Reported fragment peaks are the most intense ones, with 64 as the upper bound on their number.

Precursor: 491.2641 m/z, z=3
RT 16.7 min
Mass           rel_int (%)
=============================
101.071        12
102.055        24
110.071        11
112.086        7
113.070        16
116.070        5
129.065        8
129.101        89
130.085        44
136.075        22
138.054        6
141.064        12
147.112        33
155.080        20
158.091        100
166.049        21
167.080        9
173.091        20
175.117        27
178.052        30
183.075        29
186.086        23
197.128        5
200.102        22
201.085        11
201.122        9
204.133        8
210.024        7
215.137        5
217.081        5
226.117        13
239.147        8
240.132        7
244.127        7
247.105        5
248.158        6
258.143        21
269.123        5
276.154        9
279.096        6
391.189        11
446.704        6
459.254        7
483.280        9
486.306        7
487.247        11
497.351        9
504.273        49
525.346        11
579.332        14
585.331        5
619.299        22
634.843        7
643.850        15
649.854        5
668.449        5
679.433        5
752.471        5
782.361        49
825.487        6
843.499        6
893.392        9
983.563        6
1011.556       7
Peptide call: [Carbamidomethyl]-GAEADKIRGQLEK, probability 0.70
Neutral mass: 1470.770 Da
Labelled peaks:
mz,ion
101.071,imm Q
102.055,imm E
112.086,imm R-NH3
129.101,y1-H2O
130.085,y1-NH3
147.112,y1
158.091,a2
186.086,b2
258.143,y2-H2O
276.154,y2
579.332,y10++
634.843,y11-H2O++
643.850,y11++
825.487,y7-H2O
843.499,y7

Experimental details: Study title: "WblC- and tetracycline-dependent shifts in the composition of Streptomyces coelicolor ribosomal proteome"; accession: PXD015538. organism=Streptomyces coelicolor A3(2). The study tests whether the antibiotic-responsive transcription factor WblC (WhiB7) changes the protein composition of ribosomes during tetracycline stress in Streptomyces coelicolor. 70S ribosome fractions from untreated wild type, tetracycline-treated wild type and tetracycline-treated ΔwblC cells were compared by label-free quantitative proteomics. The sample: strain: A3(2); material: 70S ribosome fraction; genotype: wblC deletion mutant; treatment: tetracycline; dose: 0.25 µg/ml; time: 2 h. Proteins were digested with trypsin. Spectra were recorded on Q Exactive using HCD fragmentation.